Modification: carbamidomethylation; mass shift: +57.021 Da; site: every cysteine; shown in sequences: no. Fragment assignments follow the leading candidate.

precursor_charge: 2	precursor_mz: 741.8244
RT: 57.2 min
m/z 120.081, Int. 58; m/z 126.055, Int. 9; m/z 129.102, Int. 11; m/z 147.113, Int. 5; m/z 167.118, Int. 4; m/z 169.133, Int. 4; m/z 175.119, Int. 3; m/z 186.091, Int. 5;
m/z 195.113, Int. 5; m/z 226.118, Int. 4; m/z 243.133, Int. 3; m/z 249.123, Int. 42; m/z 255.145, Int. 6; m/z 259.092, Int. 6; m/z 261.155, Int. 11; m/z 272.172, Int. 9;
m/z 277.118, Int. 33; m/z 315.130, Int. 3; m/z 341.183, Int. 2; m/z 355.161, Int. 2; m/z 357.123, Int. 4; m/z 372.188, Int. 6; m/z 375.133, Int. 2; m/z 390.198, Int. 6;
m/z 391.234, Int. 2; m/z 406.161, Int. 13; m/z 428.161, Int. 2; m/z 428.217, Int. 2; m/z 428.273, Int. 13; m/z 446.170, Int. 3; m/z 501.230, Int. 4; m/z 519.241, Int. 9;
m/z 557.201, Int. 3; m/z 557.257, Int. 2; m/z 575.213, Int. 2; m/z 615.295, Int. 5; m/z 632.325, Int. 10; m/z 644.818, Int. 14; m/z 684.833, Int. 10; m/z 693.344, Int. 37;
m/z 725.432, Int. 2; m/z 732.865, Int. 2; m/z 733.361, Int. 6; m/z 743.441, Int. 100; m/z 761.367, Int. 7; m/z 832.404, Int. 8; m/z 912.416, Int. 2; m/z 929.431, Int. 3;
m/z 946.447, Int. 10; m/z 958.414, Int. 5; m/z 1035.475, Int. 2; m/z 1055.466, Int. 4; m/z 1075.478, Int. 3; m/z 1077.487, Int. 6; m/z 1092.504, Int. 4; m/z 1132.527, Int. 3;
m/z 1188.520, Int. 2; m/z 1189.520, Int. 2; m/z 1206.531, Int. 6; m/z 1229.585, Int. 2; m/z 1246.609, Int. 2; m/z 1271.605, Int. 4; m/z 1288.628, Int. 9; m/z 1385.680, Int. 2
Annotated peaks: y1+ +K 147.113, y2+ +N 261.155, y3+ +E 390.198, y4+ +E 519.241, y5+ +L 632.325, y6+ +E 761.367, y7+ +A 832.404, y8+ +N 946.447, y9+ +M 1077.487, y10+ +E 1206.531, b2+ +FE 277.118, b3+ +E 406.161, y1-H2O+ 129.102, y3-H2O+ 372.188, y4-H2O+ 501.230, y5-NH3+ 615.295, y10-H2O+ 1188.520, a2+ 249.123, internal-EL 243.133, internal-EE 259.092, internal-NAE 315.130, internal-EMN-H2O 357.123, internal-EMN 375.133, internal-EMNA 446.170, imm. F 120.081, y10-H2O+ isotope 1189.520
Peptide: FEEMNAELEENK
Probability correct: 0.99
Could also be: none
Monoisotopic mass: 1481.6344 Da
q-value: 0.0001
Measured neutral mass: 1481.634 Da
Stretches of unproven order: F1-E2

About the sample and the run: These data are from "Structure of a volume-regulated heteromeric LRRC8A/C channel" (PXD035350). Species in the dataset: Homo sapiens and Mus musculus. The protease here was trypsin. What were the spectra measured on? Orbitrap Exploris 480.